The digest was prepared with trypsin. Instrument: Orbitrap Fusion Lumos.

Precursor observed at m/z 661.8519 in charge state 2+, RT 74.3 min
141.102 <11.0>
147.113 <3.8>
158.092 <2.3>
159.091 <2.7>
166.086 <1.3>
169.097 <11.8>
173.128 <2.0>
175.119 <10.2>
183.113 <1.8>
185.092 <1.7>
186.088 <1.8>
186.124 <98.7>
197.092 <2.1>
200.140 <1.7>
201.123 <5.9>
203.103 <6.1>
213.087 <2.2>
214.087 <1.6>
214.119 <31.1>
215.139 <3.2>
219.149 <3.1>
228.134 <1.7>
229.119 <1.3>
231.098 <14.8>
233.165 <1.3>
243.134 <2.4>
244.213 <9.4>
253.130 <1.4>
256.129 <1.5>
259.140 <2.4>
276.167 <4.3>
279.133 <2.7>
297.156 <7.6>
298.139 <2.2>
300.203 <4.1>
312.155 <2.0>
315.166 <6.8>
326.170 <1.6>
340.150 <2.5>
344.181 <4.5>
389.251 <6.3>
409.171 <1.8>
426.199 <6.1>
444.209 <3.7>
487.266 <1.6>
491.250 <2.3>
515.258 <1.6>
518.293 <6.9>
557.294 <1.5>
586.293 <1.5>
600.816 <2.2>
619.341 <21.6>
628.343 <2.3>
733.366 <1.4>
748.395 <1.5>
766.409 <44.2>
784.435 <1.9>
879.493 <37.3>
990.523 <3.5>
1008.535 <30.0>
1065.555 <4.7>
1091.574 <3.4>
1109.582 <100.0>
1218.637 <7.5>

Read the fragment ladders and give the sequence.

At charge 2+, a precursor m/z of 661.8519 gives a neutral mass of 1321.689 Da.

Beginning at water plus a proton (19.018), read the y ions from the C-terminus:
y1 175.119: +156.101 = R
y2 276.167: +101.048 = T
y3 389.251: +113.084 = L/I
y4 518.293: +129.042 = E
y5 619.341: +101.048 = T
y6 766.409: +147.068 = F
y7 879.493: +113.084 = L/I
y8 1008.535: +129.042 = E
y9 1109.582: +101.047 = T
Mass difference, last y ion to MH+: 213.11 = a gap that could be G + R, or N + V

b series, N-terminal residue first, counted from a proton (1.007):
b2 214.119: +213.112 = a gap that could be G + R, or N + V
b3 315.166: +101.047 = T
b4 444.209: +129.043 = E
b5 557.294: +113.085 = L/I

Result: [gap 213.112]TELFTELTR, incomplete where a mass is shown. Each L may be isoleucine.

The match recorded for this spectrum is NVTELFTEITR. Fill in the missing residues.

NV weighs 213.111, for the gap of 213.112.
The whole peptide comes to 1321.688 Da, against 1321.689 measured.

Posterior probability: 99%
Fragment ions: 158.092 y1-NH3, 173.128 int VT-CO, 175.119 y1, 183.113 int VT-H2O, 186.124 a2, 197.092 b2-NH3, 201.123 int VT, 203.103 int TE-CO, 213.087 int TE-H2O, 214.119 b2, 215.139 int IT, 231.098 int TE, 243.134 int EL, 259.140 y2-NH3, 276.167 y2, 297.156 b3-H2O, 298.139 b3-NH3, 315.166 b3, 326.170 int TEL-H2O, 344.181 int TEL, 389.251 y3, 426.199 b4-H2O, 444.209 b4, 491.250 int TELF, 518.293 y4, 557.294 b5, 619.341 y5, 748.395 y6-H2O, 766.409 y6, 879.493 y7, 990.523 y8-H2O, 1008.535 y8, 1091.574 y9-H2O, 1109.582 y9